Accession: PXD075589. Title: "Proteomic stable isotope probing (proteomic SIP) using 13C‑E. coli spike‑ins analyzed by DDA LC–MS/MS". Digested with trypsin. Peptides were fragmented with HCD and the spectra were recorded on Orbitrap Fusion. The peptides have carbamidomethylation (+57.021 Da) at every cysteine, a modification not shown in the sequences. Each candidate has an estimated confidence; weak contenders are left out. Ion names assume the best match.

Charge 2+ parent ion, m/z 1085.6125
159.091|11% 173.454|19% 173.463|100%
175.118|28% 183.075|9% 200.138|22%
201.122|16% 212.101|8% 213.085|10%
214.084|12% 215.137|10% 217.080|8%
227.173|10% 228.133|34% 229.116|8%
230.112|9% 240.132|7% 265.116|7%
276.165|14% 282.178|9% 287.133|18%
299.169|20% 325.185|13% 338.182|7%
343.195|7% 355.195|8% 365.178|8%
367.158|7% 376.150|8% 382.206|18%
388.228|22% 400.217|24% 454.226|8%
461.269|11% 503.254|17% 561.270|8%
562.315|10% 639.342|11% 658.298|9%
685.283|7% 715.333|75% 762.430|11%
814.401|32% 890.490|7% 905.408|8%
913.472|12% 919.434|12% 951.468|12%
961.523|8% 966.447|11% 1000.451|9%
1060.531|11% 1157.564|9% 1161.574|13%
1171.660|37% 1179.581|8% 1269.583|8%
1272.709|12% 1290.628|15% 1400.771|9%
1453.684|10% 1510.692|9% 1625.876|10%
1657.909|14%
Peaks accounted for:
| m/z | ion |
|---|---|
| 461.269 | y4 |
| 562.315 | y5 |
| 762.430 | y7 |
| 890.490 | y8 |
| 961.523 | y9 |
| 1171.660 | y11 |
| 1272.709 | y12 |
| 1400.771 | y13 |
| 1657.909 | y16 |
| 400.217 | b4 |
| 343.195 | y3-NH3 |
| 382.206 | b4-H2O |
| 639.342 | b7-H2O |
First choice: IGTQLGSIQTPIAQSLTTNVK
Confidence in the match: very strong
Modifications: none
Formula: C94H164N26O32
Backbone bonds with an ion: 10 of 20
Order not shown by the fragments: I1-Q4, G6-I8, P11-I12, S15-L16, T18-K21